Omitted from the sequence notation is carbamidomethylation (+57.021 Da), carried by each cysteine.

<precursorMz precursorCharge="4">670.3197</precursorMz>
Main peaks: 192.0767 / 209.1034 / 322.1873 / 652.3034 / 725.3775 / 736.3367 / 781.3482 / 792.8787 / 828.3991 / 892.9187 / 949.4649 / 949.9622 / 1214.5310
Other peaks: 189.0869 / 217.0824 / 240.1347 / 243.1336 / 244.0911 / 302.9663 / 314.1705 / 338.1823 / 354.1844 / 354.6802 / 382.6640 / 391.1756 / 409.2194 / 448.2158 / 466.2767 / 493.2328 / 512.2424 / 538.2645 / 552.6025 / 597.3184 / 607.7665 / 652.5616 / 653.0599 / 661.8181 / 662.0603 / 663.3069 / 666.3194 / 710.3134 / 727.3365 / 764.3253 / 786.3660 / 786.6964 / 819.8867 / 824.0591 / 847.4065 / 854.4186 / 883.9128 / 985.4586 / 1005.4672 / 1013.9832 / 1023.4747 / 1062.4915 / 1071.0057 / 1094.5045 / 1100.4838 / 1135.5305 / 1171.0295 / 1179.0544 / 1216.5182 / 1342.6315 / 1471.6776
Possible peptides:
- AHLSENELEALEKNDMEQMKYR (confidence 99%)
Elemental formula: C112H180N32O40S2; Calculated monoisotopic mass: 2677.2476 Da; Precursor error: +0.8 ppm; Intensity explained: 91%; Backbone bonds with an ion: 20 of 21; Protein match: RNA-binding protein 10 (RBM10, P98175); Protein positions: 794-815; Protein's organism: Homo sapiens; Residues the ladder does not order: Y21-R22
Identified fragments: 338.18: y(2), 466.28: y(3), 597.32: y(4), 725.38: y(5), 854.42: y(6), 985.46: y(7), 493.23: y(7)++, 1100.48: y(8), 1214.53: y(9), 607.77: y(9)++, 1342.63: y(10), 448.22: y(10)+++, 1471.68: y(11), 736.34: y(11)++, 792.88: y(12)++, 828.40: y(13)++, 552.60: y(13)+++, 892.92: y(14)++, 949.46: y(15)++, 1013.98: y(16)++, 1071.01: y(17)++, 1135.53: y(18)++, 1179.05: y(19)++, 786.37: y(19)+++, 824.06: y(20)+++, 652.56: y(21)++++, 209.10: b(2), 322.19: b(3), 409.22: b(4), 538.26: b(5), 652.30: b(6), 781.35: b(7), 391.18: b(7)++, 1023.47: b(9), 512.24: b(9)++, 1094.50: b(10), 847.41: b(15)++, 354.68: y(5)-NH3++, 663.31: y(10)-NH3++, 727.34: y(11)-H2O++, 819.89: y(13)-NH3++, 883.91: y(14)-H2O++, 1062.49: y(17)-NH3++, 764.33: b(7)-NH3, 382.66: b(7)-NH3++, 1005.47: b(9)-H2O, 189.09: int(SE-CO), 217.08: int(SE), 243.13: int(EL), 244.09: int(EN), 314.17: int(LEA), 786.70: y(19)+++ 13C, 949.96: y(15)++ 13C

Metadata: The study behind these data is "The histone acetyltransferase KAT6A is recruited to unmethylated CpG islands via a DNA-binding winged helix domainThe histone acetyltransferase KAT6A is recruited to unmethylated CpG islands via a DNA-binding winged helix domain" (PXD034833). Taxonomy: Homo sapiens. Recorded for this sample: strain: HEK293; material: cells; extract: FLAG immunoprecipitation. The protein sample was treated with trypsin for digestion. Which instrument and fragmentation? Q Exactive HF and HCD.